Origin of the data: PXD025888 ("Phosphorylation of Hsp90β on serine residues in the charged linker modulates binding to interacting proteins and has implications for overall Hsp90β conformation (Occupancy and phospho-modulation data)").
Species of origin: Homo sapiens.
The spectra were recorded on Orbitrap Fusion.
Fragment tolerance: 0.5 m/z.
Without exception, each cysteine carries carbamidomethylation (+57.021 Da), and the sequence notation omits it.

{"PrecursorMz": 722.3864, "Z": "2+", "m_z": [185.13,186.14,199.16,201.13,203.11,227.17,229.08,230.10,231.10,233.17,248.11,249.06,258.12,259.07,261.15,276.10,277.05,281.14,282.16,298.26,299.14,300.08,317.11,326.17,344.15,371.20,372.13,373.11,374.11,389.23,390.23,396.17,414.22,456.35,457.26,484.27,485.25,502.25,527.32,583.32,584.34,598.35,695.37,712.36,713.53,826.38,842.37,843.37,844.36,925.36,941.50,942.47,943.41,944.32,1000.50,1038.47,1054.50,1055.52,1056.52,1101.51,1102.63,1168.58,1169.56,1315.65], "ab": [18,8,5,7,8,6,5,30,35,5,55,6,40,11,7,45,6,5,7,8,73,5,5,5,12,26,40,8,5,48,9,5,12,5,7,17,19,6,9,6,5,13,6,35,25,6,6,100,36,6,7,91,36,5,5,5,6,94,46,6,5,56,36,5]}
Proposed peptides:
* QFILVMNALDNR[Label:13C(6)15N(4)] (prob. 99%)
Calculated monoisotopic mass: 1442.7579 Da
Precursor error: +0.2 ppm
Intensity explained: 80%
Backbone bonds with an ion: 11 of 11
Protein: SUMO-activating enzyme subunit 2 (UBA2, Q9UBT2)
Position in protein: 108-119
Protein's organism: Homo sapiens
Observed mass: 1442.758 Da
Annotation: 185.13: y1+ +R[Label:13C(6)15N(4)], 299.14: y2+ +N, 414.22: y3+ +D, 527.32: y4+ +L, 598.35: y5+ +A, 712.36: y6+ +N, 843.37: y7+ +M, 942.47: y8+ +V, 1055.52: y9+ +L, 1168.58: y10+ +I, 1315.65: y11+ +F, 276.10: b2+ +QF, 389.23: b3+ +I, 502.25: b4+ +L, 281.14: y2-H2O+, 282.16: y2-NH3+, 396.17: y3-H2O+, 695.37: y6-NH3+, 826.38: y7-NH3+, 925.36: y8-NH3+, 1038.47: y9-NH3+, 258.12: b2-H2O+, 371.20: b3-H2O+, 372.13: b3-NH3+, 484.27: b4-H2O+, 485.25: b4-NH3+, 583.32: b5-H2O+, 248.11: a2+, 373.11: b3-NH3+ M+1, 390.23: b3+ M+1, 844.36: y7+ M+1, 943.41: y8+ M+1, 1056.52: y9+ M+1, 1169.56: y10+ M+1